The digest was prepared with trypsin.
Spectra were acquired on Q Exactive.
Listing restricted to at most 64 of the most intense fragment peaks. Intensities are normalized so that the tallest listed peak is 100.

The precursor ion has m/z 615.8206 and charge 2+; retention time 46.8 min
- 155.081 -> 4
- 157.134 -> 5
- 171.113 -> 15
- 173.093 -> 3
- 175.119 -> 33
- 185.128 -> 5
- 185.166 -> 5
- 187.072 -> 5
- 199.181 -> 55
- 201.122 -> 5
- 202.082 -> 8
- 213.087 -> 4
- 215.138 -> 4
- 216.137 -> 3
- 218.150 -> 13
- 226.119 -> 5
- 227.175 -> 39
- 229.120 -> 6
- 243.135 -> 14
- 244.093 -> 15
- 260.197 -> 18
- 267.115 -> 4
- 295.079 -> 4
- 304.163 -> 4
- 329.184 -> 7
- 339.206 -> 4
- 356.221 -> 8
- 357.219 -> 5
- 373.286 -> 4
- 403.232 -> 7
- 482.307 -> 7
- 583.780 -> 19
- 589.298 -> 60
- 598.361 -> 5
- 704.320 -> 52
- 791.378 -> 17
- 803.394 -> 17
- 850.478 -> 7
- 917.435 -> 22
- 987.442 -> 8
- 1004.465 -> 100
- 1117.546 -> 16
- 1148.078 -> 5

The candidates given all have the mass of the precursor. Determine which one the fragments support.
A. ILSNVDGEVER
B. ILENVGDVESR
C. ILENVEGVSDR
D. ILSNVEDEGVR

(A)
Match counts for b and y ions: 10 for A, 5 for B, 5 for C and 7 for D.

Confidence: 99%
Marked peaks: 175.119 y1, 187.072 internal-GE, 199.181 a2, 201.122 internal-LS, 202.082 internal-SN, 227.175 b2, 229.120 internal-EV, 304.163 y2, 403.232 y3, 589.298 y5, 704.320 y6, 803.394 y7, 917.435 y8, 987.442 y9-17, 1004.465 y9, 1117.546 y10